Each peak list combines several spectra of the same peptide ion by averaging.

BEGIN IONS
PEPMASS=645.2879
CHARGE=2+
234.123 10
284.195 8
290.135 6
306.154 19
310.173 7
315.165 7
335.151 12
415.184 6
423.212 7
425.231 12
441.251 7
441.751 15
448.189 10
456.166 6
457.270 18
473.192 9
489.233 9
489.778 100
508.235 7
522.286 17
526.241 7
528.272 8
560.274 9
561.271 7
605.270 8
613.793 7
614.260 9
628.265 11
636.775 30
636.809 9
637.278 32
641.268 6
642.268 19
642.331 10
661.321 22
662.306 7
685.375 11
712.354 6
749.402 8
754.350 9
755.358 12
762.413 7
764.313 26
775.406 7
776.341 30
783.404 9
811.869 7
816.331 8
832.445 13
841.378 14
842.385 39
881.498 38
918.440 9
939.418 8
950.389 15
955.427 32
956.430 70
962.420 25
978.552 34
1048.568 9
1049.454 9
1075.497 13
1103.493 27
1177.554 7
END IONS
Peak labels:
| m/z | ion |
|---|---|
| 306.15 | a2 |
| 310.17 | y2 |
| 508.24 | y4-H2O |
| 526.24 | y4 |
| 636.78 | p-NH3²⁺ |
| 637.28 | p-NH3²⁺ 13C |
| 641.27 | y5 |
| 754.35 | y6 |
| 764.31 | b6 |
| 841.38 | y7 |
| 1103.49 | y9 |
Peptide call: WFN[+0.9840]SIDSEYK [0.99]
Formula: C60H80N12O20 | Explained intensity: 18% | Bonds covered: 6 of 9 | Stretches of unproven order: F2-N3, S7-E8, Y9-K10

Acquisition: The sample was taken from Zea mays. Fragmentation technique: CID.